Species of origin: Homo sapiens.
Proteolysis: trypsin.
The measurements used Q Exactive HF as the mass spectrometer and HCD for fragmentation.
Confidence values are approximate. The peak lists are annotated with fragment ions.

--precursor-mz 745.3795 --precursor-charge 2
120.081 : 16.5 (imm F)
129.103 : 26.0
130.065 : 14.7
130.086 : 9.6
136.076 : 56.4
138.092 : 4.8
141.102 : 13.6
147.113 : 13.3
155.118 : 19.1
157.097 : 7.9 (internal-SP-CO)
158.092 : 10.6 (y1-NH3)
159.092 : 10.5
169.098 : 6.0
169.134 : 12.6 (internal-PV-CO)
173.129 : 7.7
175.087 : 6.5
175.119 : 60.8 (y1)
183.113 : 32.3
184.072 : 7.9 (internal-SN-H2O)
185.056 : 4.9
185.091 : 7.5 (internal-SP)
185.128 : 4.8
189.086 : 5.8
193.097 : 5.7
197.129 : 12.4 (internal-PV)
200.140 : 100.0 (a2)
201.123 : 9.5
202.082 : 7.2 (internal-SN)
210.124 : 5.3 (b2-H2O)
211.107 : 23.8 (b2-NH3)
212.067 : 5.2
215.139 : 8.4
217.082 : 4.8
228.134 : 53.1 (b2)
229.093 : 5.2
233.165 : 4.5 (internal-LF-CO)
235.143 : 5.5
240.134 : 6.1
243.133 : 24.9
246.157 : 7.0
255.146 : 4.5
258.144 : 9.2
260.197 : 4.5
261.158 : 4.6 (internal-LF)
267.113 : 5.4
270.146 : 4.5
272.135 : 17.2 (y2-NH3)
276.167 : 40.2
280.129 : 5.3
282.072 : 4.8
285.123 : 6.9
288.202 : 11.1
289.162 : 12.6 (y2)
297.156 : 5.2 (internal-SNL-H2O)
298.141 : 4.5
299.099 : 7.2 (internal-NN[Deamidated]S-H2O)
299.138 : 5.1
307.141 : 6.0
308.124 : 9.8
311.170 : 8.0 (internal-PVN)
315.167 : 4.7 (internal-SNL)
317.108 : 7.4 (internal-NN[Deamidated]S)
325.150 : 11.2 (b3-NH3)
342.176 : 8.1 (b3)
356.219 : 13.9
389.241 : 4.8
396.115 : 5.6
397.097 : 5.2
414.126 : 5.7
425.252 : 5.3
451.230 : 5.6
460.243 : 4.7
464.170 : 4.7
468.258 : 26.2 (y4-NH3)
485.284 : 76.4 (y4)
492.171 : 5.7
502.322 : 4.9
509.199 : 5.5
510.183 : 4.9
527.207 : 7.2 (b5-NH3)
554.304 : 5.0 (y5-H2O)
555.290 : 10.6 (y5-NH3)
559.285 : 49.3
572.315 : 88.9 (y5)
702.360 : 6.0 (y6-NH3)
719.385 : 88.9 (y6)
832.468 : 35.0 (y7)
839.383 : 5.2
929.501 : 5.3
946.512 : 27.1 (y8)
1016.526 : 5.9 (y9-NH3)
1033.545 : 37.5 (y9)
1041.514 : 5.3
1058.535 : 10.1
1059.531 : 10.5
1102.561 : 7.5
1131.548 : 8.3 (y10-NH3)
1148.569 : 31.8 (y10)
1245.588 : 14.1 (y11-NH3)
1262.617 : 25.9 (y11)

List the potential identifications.
NLNN[Deamidated]SNLFSPVNR
Assignment confidence: firm, 99%
Competing matches: none

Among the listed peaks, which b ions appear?
b2 and b3.